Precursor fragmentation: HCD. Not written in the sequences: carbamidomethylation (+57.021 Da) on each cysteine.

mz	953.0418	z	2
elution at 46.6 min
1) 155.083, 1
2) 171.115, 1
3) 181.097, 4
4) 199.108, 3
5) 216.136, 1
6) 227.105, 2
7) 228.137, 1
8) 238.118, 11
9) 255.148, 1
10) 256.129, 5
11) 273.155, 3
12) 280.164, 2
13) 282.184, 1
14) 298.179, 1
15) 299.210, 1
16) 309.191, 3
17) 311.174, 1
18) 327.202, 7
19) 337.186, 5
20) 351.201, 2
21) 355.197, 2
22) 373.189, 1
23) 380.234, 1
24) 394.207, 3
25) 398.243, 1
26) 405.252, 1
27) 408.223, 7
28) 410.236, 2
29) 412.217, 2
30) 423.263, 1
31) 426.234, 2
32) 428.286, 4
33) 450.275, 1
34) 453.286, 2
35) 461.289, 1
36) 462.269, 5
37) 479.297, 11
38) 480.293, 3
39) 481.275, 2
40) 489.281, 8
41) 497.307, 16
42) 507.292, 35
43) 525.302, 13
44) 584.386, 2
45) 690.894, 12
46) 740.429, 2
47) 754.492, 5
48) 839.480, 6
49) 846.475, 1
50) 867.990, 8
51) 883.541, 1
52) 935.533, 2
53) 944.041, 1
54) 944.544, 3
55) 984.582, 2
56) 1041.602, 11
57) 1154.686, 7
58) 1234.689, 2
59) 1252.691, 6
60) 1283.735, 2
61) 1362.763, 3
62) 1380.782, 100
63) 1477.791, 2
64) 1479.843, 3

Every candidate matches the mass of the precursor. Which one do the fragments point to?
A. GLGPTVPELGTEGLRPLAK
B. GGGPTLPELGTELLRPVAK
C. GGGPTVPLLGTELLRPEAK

Answer: A (GLGPTVPELGTEGLRPLAK).

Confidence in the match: 0.99
Ions assigned: 428.286 y4+, 584.386 y5+, 754.492 y7+, 883.541 y8+, 984.582 y9+, 1041.602 y10+, 1154.686 y11+, 1283.735 y12+, 1380.782 y13+, 690.894 y13++, 1479.843 y14+, 740.429 y14++, 839.480 y16++, 867.990 y17++, 171.115 b2+, 228.137 b3+, 426.234 b5+, 525.302 b6+, 1477.791 b15+, 1362.763 y13-H2O+, 408.223 b5-H2O+, 507.292 b6-H2O+, 846.475 b9-H2O+, 497.307 a6+, 944.041 prec-H2O++, 181.097 internal PT-H2O, 199.108 internal PT, 238.118 internal GPT-H2O, 256.129 internal GPT, 355.197 internal GPTV